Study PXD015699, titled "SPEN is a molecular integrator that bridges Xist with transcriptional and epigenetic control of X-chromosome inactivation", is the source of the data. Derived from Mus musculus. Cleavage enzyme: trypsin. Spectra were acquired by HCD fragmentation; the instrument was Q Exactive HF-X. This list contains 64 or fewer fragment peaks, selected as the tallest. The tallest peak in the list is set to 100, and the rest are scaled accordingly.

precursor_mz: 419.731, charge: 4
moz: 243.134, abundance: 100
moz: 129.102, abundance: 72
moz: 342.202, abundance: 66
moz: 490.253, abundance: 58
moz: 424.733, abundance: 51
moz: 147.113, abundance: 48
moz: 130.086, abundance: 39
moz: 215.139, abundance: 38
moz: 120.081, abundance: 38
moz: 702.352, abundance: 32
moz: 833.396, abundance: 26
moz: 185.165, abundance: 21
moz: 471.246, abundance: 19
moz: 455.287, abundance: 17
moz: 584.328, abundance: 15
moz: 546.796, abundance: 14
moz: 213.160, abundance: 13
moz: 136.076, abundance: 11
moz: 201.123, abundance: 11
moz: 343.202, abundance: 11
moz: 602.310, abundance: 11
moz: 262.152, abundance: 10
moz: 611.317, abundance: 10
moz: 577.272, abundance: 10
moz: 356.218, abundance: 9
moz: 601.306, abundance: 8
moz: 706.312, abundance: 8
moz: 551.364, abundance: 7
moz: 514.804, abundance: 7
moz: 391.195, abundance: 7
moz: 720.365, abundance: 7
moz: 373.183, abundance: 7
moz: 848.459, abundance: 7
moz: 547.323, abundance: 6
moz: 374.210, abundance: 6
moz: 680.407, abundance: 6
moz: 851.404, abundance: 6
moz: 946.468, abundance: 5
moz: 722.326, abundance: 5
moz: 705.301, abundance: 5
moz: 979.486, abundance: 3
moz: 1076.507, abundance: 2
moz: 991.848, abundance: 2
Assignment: IEVIEIMTDRGSGKK 99%
Formula: C71H126N20O24S
Backbone bonds with an ion: 8 of 14
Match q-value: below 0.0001
Precursor neutral mass: 1674.895 Da
Order not fixed by the main ion series: I1-E2, D9-K14
Interpreted peaks:
mz,ion
147.113,y1
374.210,y7(2+)
848.459,y8
424.733,y8(2+)
490.253,y9(2+)
546.796,y10(2+)
611.317,y11(2+)
243.134,b2
342.202,b3
455.287,b4
584.328,b5
129.102,y1-H2O
130.086,y1-NH3
602.310,y11-H2O(2+)
215.139,a2
185.165,int. VI-CO
213.160,int. VI
356.218,int. IEI
373.183,int. TDR
471.246,int. EVIE